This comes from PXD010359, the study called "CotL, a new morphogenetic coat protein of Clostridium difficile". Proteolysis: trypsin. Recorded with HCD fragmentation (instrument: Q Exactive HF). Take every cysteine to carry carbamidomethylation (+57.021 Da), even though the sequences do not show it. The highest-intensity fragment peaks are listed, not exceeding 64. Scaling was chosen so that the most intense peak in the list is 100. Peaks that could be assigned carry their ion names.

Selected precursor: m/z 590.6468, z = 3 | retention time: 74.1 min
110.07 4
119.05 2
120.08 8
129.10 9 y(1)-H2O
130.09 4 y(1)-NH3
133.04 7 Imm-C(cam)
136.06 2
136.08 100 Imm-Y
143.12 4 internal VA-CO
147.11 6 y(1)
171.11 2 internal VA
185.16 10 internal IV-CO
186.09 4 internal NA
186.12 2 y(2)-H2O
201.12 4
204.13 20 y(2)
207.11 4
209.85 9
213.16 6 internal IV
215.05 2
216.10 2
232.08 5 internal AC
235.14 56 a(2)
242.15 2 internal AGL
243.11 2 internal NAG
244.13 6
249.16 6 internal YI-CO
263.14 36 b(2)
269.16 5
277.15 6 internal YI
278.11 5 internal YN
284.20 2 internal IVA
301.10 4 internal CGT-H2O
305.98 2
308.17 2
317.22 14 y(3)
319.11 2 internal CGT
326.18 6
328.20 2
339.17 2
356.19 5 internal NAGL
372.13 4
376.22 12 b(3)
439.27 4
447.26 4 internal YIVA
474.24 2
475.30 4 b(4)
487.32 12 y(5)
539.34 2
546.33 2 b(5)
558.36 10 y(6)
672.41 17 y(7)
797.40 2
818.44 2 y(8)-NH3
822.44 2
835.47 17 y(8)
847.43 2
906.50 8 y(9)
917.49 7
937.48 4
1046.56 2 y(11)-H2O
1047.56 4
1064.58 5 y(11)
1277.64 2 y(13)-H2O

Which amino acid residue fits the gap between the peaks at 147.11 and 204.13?
That is a gap of 57.02, so it matches glycine (G) (residue mass 57.02).

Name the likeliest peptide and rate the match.
VYIVACGTAYNAGLLGK
Conf.: near certain, 99%

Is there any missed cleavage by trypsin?
No site was missed.